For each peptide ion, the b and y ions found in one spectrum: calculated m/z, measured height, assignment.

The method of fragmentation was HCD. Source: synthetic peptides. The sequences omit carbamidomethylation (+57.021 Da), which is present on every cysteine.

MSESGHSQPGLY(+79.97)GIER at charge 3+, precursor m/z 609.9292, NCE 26
175.12 (30) y1 / 219.08 (130) b2 / 304.16 (10) y2 / 415.69 (60) y6^2 / 422.67 (50) b8^2
474.27 (80) y4 / 492.73 (659) y8^2 / 499.70 (40) b10^2 / 556.25 (10) b11^2 / 600.28 (30) y10^2
629.23 (30) b6 / 668.81 (30) y11^2 / 697.32 (60) y12^2 / 717.30 (190) y5 / 740.83 (230) y13^2
805.35 (290) y14^2 / 827.33 (30) b15^2 / 830.38 (70) y6 / 844.33 (190) b8 / 848.87 (999) y15^2
887.40 (90) y7 / 984.46 (290) y8 / 998.40 (60) b10 / 1199.55 (30) y10

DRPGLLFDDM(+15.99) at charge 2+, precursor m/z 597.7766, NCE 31
166.05 (999) y1 / 270.15 (20) b5^2 / 272.14 (519) b2 / 281.08 (809) y2 / 326.69 (20) b6^2
396.11 (420) y3 / 400.23 (50) b7^2 / 426.21 (70) b4 / 457.74 (20) b8^2 / 515.25 (20) b9^2
539.29 (569) b5 / 543.18 (300) y4 / 652.38 (969) b6 / 656.26 (110) y5 / 799.45 (679) b7
914.47 (609) b8 / 923.42 (180) y8 / 1029.50 (549) b9

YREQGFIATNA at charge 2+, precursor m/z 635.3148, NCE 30
204.10 (549) y2 / 305.15 (270) y3 / 320.17 (50) b2 / 376.18 (100) y4 / 391.19 (150) b6^2
447.73 (80) b7^2 / 449.21 (50) b3 / 483.25 (100) b8^2 / 489.27 (30) y5 / 533.77 (50) b9^2
577.27 (80) b4 / 634.29 (120) b5 / 781.36 (819) b6 / 894.45 (999) b7 / 965.48 (829) b8
1066.53 (360) b9 / 1180.57 (30) b10

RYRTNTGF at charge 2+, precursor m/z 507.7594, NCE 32
166.09 (999) y1 / 223.11 (829) y2 / 289.16 (160) b4^2 / 320.17 (80) b2 / 324.16 (150) y3
346.19 (280) b5^2 / 396.71 (180) b6^2 / 425.22 (440) b7^2 / 476.27 (130) b3 / 577.32 (50) b4
695.35 (160) y6 / 858.41 (579) y7

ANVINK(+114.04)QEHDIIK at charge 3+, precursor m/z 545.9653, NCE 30
147.11 (420) y1 / 186.09 (719) b2 / 187.14 (80) y3^2 / 260.20 (210) y2 / 285.16 (170) b3
373.28 (70) y3 / 562.81 (170) y8^2 / 619.83 (769) y9^2 / 625.37 (80) y5 / 676.37 (999) y10^2
725.90 (460) y11^2 / 754.41 (140) y6 / 782.93 (130) y12^2 / 882.48 (110) b7

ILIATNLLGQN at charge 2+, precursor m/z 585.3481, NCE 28
133.06 (999) y1 / 227.18 (989) b2 / 261.12 (260) y2 / 318.14 (619) y3 / 340.26 (310) b3
411.30 (90) b4 / 431.22 (400) y4 / 512.34 (80) b5 / 544.31 (170) y5 / 626.39 (649) b6
658.35 (120) y6 / 739.47 (969) b7 / 759.40 (110) y7 / 830.44 (120) y8 / 852.56 (240) b8
943.52 (140) y9 / 1037.64 (70) b10

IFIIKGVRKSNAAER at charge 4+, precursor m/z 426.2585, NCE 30
175.12 (70) y1 / 261.16 (230) b2 / 304.16 (20) y2 / 363.20 (20) y10^3 / 374.24 (20) b3
375.20 (30) y3 / 405.90 (110) y11^3 / 443.60 (230) y12^3 / 446.24 (20) y4 / 466.26 (20) y8^2
481.29 (390) y13^3 / 515.79 (20) y9^2 / 530.31 (769) y14^3 / 544.30 (569) y10^2 / 608.35 (999) y11^2
647.31 (50) y6 / 664.89 (779) y12^2 / 721.43 (50) y13^2 / 775.41 (10) y7

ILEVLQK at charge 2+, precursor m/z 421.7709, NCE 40
147.11 (559) y1 / 227.18 (500) b2 / 275.17 (919) y2 / 356.22 (140) b3 / 388.26 (999) y3
455.29 (140) b4 / 487.32 (500) y4 / 616.37 (519) y5 / 729.45 (220) y6

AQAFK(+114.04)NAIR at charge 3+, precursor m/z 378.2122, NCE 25
175.12 (490) y1 / 200.10 (639) b2 / 271.14 (370) b3 / 288.20 (509) y2 / 358.21 (280) y5^2
359.24 (440) y3 / 431.75 (430) y6^2 / 467.27 (380) y7^2 / 473.28 (999) y4 / 715.42 (450) y5